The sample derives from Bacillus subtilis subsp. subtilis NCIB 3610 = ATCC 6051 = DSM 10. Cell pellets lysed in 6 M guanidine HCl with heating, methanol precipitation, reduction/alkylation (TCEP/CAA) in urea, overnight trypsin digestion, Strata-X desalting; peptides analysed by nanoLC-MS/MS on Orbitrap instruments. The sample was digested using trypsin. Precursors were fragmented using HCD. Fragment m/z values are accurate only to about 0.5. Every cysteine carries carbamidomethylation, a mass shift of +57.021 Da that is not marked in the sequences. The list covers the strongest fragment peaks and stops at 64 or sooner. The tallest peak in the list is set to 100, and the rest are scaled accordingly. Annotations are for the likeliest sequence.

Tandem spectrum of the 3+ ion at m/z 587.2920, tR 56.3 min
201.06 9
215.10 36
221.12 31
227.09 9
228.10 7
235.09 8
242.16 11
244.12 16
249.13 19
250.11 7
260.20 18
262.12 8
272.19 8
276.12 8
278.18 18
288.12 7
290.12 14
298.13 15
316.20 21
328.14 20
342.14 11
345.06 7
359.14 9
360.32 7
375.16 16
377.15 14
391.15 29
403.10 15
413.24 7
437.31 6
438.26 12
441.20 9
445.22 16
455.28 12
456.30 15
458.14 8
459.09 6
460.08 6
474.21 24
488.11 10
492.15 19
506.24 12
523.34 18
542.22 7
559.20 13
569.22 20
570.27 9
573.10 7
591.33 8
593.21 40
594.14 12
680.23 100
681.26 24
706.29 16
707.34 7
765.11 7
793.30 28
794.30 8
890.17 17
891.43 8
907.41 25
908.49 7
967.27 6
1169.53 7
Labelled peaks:
- y2, 278.18
- y3, 391.15
- y4, 506.24
- y5, 593.21
- y6, 680.23
- y7, 793.30
- y8, 907.41
- y10, 1169.53
- b2, 215.10
- b3, 316.20
- b5, 591.33
- b6, 706.29
- b8, 967.27
- b3-H2O, 298.13
- a3, 288.12
- b4-H2O or y8-H2O(2+), 445.22
- y5 iso1, 594.14
- y6 iso1, 681.26
- b6 iso1, 707.34
- y7 iso1, 794.30
- y8 iso1, 908.49
Putative peptide: TITFQDFNLSSDLMK [high]
PTMs: none
Monoisotopic mass: 1758.8498 Da
Precursor error: +2.5 ppm
Matched intensity: 46%
Bonds covered: 11 of 14
Source protein: DEAD-box ATP-dependent RNA helicase CshA (cshA, P96614)
Position in protein: 2-16
Taxon: Bacillus subtilis
Residues the ladder does not order: T1-I2, F4-Q5, M14-K15